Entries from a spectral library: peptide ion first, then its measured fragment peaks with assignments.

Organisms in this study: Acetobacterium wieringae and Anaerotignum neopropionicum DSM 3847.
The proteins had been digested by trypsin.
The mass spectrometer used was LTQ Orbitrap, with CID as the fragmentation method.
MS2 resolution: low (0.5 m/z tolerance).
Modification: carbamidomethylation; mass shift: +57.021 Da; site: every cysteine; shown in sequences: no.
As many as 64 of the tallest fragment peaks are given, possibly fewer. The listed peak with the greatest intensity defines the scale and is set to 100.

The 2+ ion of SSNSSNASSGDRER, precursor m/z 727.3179
286.15 7 y2-H2O
304.35 9 y2
382.22 3
400.38 6
425.45 3
442.43 9 y3-H2O
443.37 5
444.36 4
460.38 30 y3
461.49 3 y3 isotope
515.34 4
531.02 3
539.91 4 y10++
543.39 4
572.35 3
583.52 8 y11++
596.34 9
613.24 3
614.25 9 y5-H2O
615.46 7
631.79 9
640.38 10 y12++ or b13++
649.95 6
675.16 5
683.95 4 y13++
685.81 4
686.86 8
688.54 8
689.54 4
696.59 4
700.10 12
700.98 33
702.36 13 y6-NH3
703.59 20
704.36 13
708.17 11
709.97 44
711.61 37
712.63 22
713.74 14
714.55 7
717.24 9 b8-H2O
718.60 100 parent-H2O++
719.40 20
746.38 4
776.23 3
788.32 4 y7-H2O
789.45 10 y7-NH3
790.31 3 y7-NH3 isotope
817.30 8
860.33 8 y8-NH3
877.48 5 y8
942.39 3
974.49 8 y9-NH3
976.13 3
978.38 4
994.16 7
995.19 4
1061.53 3 y10-NH3
1148.53 4 y11-NH3
1150.45 4 b12
1262.01 4
1279.41 17 b13 or y12
1280.53 14
Conf.: 0.99

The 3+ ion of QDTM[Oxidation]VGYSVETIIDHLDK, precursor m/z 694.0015
421.27 10
439.19 9
457.21 7
475.14 17 b4-NH3
512.15 8 y4
544.83 9
545.92 13
553.79 8
573.24 14 b5-H2O
574.18 12
579.34 7
591.73 7 y10++
596.23 6
602.15 9
605.47 10 b11-H2O++
610.51 24
611.28 8
613.22 20 y16+++
619.36 8
627.53 10
630.67 7
635.55 17 y11++
642.03 7
652.80 12
661.35 12
666.89 30
667.66 17
672.70 9
675.65 8
676.51 11
682.39 100
683.36 7
684.77 9
688.10 6 parent-H2O+++
717.05 7 y12++
736.24 6
740.49 31 y6
745.39 61 y13++
746.01 57
793.32 18 b7-H2O
794.86 31 y14++
795.66 20
830.56 11
831.67 8
844.63 6
849.23 12
853.51 6
855.32 6
868.80 7
877.59 7
919.38 11 y16++
948.41 31
949.50 18
954.51 9 y8
958.56 21 b17-H2O++
959.30 8
967.56 11 b17++ or y17-H2O++
976.18 6
979.53 11
1083.55 8 y9
1106.35 21
1107.41 15
1108.39 10
1191.49 9
Conf.: 0.99

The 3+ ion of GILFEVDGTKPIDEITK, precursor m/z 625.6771
210.86 3
284.19 2 b3
384.42 3
402.05 5
408.37 23 y7++
423.14 4
431.10 3 b4
436.26 3
472.73 7
501.45 3
530.66 3 b10++
531.42 6
536.22 14
537.41 4
540.56 2
544.19 10
544.99 3
549.27 4
551.55 7
559.01 3
560.35 5 b5
569.09 79 y15+++
570.04 7
570.84 3
580.63 4
605.37 5 y5
607.47 8
608.82 9 y11++
611.96 2
613.37 3
616.59 6
617.49 7
658.44 11 y12++
659.24 11 b6
664.43 12
665.56 2
684.50 3
696.69 2
699.48 2
706.39 9
714.19 25 y13-H2O++ or y13-NH3++
715.30 5
722.92 24 y13++
723.63 9
777.23 7
778.46 3
796.67 100 y14++
815.41 39 y7
816.56 4 y7 isotope
827.16 10
828.22 3
844.13 3
852.89 87 y15++
853.54 36
855.05 4
892.34 4
914.04 3
932.40 3 b9
1025.56 6
1039.58 8
1040.47 4
1060.34 8 b10
1061.19 3 b10 isotope
1136.67 4
Conf.: 0.99

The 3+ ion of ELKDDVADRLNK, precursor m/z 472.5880
219.22 2
247.10 2
265.73 12 y4++
327.75 3
336.64 4
350.56 2
358.69 4 y6++
371.79 3
378.18 3
392.01 3
396.29 3
401.73 5
408.30 41 y7++
415.01 4
423.48 6
427.52 3
429.53 8 y11+++
443.25 2
450.77 2
451.58 5
454.33 4
455.46 3
456.40 3
460.44 12
461.12 19
463.13 22
466.62 100 parent-H2O+++
468.09 2
484.26 3
499.31 2
507.62 2
512.89 4
523.41 9 y9++
529.58 2
533.41 9
534.24 7
536.33 2
543.66 2
549.69 2
561.24 8
561.89 2
569.37 3
570.18 3
571.44 3
573.35 2
578.28 4
583.31 19 b5-H2O
584.51 15
586.39 2
587.98 4
590.33 2
591.34 3
592.97 4
598.79 2
601.72 2
626.42 11 b11-H2O++
627.32 2
635.36 14
672.57 2
682.38 3
698.44 2
705.22 3
716.47 5 y6
868.50 2
Conf.: 0.95